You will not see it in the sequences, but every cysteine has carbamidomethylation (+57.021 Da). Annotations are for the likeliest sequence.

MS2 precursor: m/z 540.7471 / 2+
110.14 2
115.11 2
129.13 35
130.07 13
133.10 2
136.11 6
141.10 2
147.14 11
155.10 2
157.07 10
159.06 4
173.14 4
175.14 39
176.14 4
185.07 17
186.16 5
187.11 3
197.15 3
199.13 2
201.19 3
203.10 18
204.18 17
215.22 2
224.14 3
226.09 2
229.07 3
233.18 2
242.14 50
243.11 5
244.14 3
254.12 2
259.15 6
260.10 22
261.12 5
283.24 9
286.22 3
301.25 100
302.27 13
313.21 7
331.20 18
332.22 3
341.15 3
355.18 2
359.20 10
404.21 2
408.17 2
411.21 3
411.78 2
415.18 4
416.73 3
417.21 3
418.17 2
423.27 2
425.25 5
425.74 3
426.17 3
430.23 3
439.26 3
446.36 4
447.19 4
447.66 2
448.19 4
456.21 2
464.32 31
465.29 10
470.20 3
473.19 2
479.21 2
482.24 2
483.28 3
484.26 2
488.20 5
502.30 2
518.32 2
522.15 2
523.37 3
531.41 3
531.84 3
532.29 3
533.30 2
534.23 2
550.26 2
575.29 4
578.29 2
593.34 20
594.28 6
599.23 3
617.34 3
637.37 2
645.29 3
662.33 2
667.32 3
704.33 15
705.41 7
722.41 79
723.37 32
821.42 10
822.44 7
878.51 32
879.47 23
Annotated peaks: y1-H2O+ = 129.13; imm Y = 136.11; y1+ = 147.14; a2+ = 175.14; b2-H2O+ = 185.07; b2+ = 203.10; y2+ = 204.18; b3-H2O+ = 242.14; b3+ = 260.10; y3-H2O+ = 283.24; y3+ = 301.25; a4+ = 331.20; b4-H2O+ = 341.15; b4+ = 359.20; y4+ = 464.32; y4+ isotope = 465.29; b5-H2O+ = 470.20; b5+ = 488.20; y5-H2O+ = 575.29; y5+ = 593.34; y5+ isotope = 594.28; b6-H2O+ = 599.23; b6+ = 617.34; y6-H2O+ = 704.33; y6+ = 722.41; y6+ isotope = 723.37; y7+ = 821.42; y8+ = 878.51; y8+ isotope = 879.47
Interpretation: DSGVEEYPGK (near certain)
Mods: none | Matched intensity: 72% | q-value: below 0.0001 | Protein's organism: Nitrosopumilus maritimus | Order not shown by the fragments: D1-S2

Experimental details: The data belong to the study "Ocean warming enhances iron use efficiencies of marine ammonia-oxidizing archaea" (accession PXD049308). The sample was obtained from Nitrosopumilus maritimus SCM1. Sample conditions: strain: SCM1; material: whole cells; medium: trace metal clean medium with 1 mM ammonia. Proteolysis was carried out with trypsin. The instrument in this experiment was Orbitrap Fusion. Fragment masses are of low resolution, good to about 0.5 m/z.